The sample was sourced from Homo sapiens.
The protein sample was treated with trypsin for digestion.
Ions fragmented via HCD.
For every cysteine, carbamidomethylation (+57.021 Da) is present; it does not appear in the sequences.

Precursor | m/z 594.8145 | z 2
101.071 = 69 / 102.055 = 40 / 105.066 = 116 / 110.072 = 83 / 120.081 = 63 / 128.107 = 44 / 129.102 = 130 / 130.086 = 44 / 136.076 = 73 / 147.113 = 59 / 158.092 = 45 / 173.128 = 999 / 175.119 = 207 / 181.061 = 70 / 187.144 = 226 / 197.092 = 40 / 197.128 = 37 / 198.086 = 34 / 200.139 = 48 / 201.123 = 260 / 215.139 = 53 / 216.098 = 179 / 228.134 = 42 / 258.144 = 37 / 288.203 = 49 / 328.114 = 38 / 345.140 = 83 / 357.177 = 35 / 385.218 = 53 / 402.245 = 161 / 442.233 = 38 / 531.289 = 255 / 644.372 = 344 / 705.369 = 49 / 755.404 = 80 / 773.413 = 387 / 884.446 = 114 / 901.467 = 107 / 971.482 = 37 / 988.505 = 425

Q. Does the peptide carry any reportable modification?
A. Yes. Present: deamidation on Q5.

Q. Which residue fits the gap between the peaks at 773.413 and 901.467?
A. The separation is 128.054, consistent with glutamine (Q) at residue mass 128.059.

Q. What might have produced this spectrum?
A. SLSQQ(deam)IENIR
How sure: 99%
Alternatives: -

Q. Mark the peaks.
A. y1 = 175.119, y2 = 288.203, y3 = 402.245, y4 = 531.289, y5 = 644.372, y6 = 773.413, y7 = 901.467, y8 = 988.505, b2 = 201.123, y1-NH3 = 158.092, y3-NH3 = 385.218, y6-H2O = 755.404, y7-NH3 = 884.446, y7-H2O^2 = 442.233, y8-NH3 = 971.482, a2 = 173.128, internal SQ-H2O = 198.086, internal NI-CO = 200.139, internal SQ = 216.098, internal NI = 228.134, internal SQQ(deam) = 345.140, internal IEN = 357.177, imm. Q = 101.071, imm. E = 102.055

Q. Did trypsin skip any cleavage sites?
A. There are none.

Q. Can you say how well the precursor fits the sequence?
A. The calculated m/z is 594.8146, so the error is -0.1 ppm.